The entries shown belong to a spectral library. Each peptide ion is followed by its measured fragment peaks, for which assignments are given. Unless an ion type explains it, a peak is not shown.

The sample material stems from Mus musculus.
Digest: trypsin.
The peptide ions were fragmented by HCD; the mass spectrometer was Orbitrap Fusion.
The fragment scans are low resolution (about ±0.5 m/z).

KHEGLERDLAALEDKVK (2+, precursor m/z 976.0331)
129.06 ... 230 (y1-H2O),
147.08 ... 55 (y1),
246.10 ... 68 (y2),
266.13 ... 68 (b2),
374.28 ... 249 (y3),
375.24 ... 37 (y3 M+1),
395.25 ... 77 (b3),
489.32 ... 140 (y4),
490.26 ... 51 (y4 M+1),
610.96 ... 83 (b11++),
618.43 ... 64 (y5),
667.43 ... 116 (b12++),
677.35 ... 73 (b6-NH3),
789.70 ... 341 (b14++),
843.70 ... 145 (y15++),
853.66 ... 731 (b15++),
903.30 ... 999 (b16++ or y16-H2O++),
912.35 ... 520 (y16++),
967.52 ... 657 (parent-H2O++),
1149.61 ... 76 (b10),
1150.53 ... 67 (b10 M+1),
1220.66 ... 106 (b11),
1221.69 ... 66 (b11 M+1),
1257.81 ... 59 (y11),
1258.68 ... 55 (y11 M+1),
1333.76 ... 62 (b12),
1462.73 ... 54 (b13),
1577.75 ... 47 (b14),
1578.81 ... 15 (b14 M+1)
Match confidence: 99%

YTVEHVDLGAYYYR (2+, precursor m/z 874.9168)
175.11 ... 229 (y1),
237.09 ... 264 (a2),
247.14 ... 183 (b2-H2O),
265.09 ... 171 (b2),
338.16 ... 103 (y2),
346.19 ... 237 (b3-H2O),
465.23 ... 116 (a4),
501.13 ... 169 (y3),
628.97 ... 608 (y10++),
693.47 ... 260 (y11++),
729.33 ... 296 (b6),
730.34 ... 149 (b6 M+1),
743.14 ... 460 (y12++),
792.34 ... 496 (y6),
793.57 ... 561 (y13++),
866.11 ... 448 (parent-H2O++),
905.46 ... 568 (y7),
906.54 ... 333 (y7 M+1),
1020.47 ... 999 (y8),
1021.47 ... 586 (y8 M+1),
1119.52 ... 724 (y9),
1120.55 ... 530 (y9 M+1),
1256.64 ... 413 (y10),
1257.61 ... 354 (y10 M+1),
1385.65 ... 124 (y11),
1484.83 ... 35 (y12)
Match confidence: 99%

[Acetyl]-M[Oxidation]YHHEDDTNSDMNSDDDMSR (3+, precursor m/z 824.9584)
175.19 ... 327 (y1),
262.14 ... 135 (y2),
393.17 ... 133 (y3),
436.34 ... 180 (b6++),
462.21 ... 185 (a3),
694.06 ... 999 (y12++),
702.48 ... 628 (b11++),
939.43 ... 757 (y8),
1070.40 ... 260 (y9),
1185.37 ... 231 (y10),
1201.38 ... 234 (b9)
Match confidence: 90%
Other possibilities: [Acetyl]-MYHHEDDTNSDM[Oxidation]NSDDDMSR, probability 5%

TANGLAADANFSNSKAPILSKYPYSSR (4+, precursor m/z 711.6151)
120.24 ... 155 (F immonium),
136.11 ... 246 (Y immonium),
145.08 ... 496 (a2),
173.12 ... 397 (b2),
344.16 ... 150 (b4),
439.32 ... 131 (b5-H2O),
609.34 ... 641 (y5),
610.30 ... 217 (y5 M+1),
687.33 ... 207 (y18+++),
691.60 ... 170 (y12++ or b21+++),
796.70 ... 999 (y22+++),
834.39 ... 193 (y23+++),
853.25 ... 201 (y24+++),
891.35 ... 377 (y25+++),
899.67 ... 391 (y16++),
900.56 ... 254 (y7),
973.28 ... 290 (y17++),
987.55 ... 430 (y8),
988.50 ... 284 (y8 M+1),
1030.43 ... 364 (y18++),
1065.73 ... 239 (y19++),
1123.39 ... 275 (y20++),
1158.79 ... 248 (y21++),
1194.36 ... 356 (y22++),
1213.61 ... 52 (y10),
1310.77 ... 170 (y11),
1311.79 ... 158 (y11 M+1),
1381.76 ... 67 (y12)
Match confidence: 99%